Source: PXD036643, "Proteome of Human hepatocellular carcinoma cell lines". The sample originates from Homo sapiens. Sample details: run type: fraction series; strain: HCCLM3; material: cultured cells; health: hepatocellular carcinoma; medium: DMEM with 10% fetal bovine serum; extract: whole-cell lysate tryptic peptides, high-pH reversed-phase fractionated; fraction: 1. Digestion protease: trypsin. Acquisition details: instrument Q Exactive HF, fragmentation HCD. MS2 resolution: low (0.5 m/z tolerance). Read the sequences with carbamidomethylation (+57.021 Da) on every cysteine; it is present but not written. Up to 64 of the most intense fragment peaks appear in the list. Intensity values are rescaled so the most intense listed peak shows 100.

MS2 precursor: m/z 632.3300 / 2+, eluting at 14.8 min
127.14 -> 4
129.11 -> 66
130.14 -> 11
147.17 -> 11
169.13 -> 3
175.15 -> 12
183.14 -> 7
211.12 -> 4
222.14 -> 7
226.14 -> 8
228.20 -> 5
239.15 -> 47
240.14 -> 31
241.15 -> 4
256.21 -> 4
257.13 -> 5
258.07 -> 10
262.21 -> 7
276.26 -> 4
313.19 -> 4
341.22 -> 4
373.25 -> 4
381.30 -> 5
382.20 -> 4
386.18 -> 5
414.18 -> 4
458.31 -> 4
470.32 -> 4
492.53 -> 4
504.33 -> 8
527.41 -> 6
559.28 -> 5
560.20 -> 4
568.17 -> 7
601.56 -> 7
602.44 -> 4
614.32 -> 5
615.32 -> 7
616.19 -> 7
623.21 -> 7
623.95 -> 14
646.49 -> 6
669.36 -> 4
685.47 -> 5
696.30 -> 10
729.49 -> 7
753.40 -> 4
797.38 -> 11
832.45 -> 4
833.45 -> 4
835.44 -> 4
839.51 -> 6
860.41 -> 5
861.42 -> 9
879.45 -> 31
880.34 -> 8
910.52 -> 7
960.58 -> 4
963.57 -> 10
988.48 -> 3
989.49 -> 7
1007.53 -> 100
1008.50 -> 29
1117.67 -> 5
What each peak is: y1 = 147.17 | y2 = 276.26 | y6 = 696.30 | y7 = 797.38 | y8 = 910.52 | y9 = 1007.53 | y9++ = 504.33 | b2 = 257.13 | b9 = 988.48 | y1-H2O = 129.11 | y9-H2O = 989.49 | b2-H2O = 239.15 | a9 = 960.58 | y9 13C = 1008.50
Likeliest peptide: QKPITPETAEK plus a sodium ion in place of a proton (+21.982 Da), site not determined
Confidence: 0.90